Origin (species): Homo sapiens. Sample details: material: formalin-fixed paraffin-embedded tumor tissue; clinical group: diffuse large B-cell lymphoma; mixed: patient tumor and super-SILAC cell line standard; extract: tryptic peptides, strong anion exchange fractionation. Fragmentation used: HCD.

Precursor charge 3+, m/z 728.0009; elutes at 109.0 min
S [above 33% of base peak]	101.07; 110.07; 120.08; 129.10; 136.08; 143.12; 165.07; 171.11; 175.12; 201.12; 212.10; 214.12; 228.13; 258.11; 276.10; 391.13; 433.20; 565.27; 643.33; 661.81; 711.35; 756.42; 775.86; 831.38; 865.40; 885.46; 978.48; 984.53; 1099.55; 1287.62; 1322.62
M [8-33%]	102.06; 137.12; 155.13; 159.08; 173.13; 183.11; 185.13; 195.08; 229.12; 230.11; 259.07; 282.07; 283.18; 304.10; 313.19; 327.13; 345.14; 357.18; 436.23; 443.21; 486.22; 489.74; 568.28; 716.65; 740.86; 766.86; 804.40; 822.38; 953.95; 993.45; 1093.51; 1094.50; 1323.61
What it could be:
1. M[+15.9949]QDLQEVTQDLHYENFR: confident
Mods: oxidation on M1; Theoretical neutral mass: 2180.9797 Da; Mass error: +0.5 ppm; Matched intensity: 49%; Bond coverage: 11 of 16; From protein: Septin-2 (SEPTIN2, Q15019); Location: 284-300; Taxon: Homo sapiens; Measured neutral mass: 2180.981 Da
Identified fragments: 101.07 = imm. Q, 102.06 = imm. E, 110.07 = imm. H, 120.08 = imm. F, 136.08 = imm. Y, 175.12 = y1, 212.10 = b2-CH4SO, 259.07 = b2-NH3, 276.10 = b2, 327.13 = b3-CH4SO, 345.14 = internal TQD, 357.18 = internal QDL, 391.13 = b3, 433.20 = y6(2+), 436.23 = y3, 486.22 = internal DLQE, 489.74 = y7(2+), 565.27 = y4, 568.28 = b5-CH4SO, 661.81 = y10(2+), 711.35 = y11(2+), 766.86 = y12-H2O(2+), 775.86 = y12(2+), 831.38 = y13-NH3(2+), 865.40 = y6, 953.95 = y15(2+), 978.48 = y7, 1093.51 = y8, 1322.62 = y10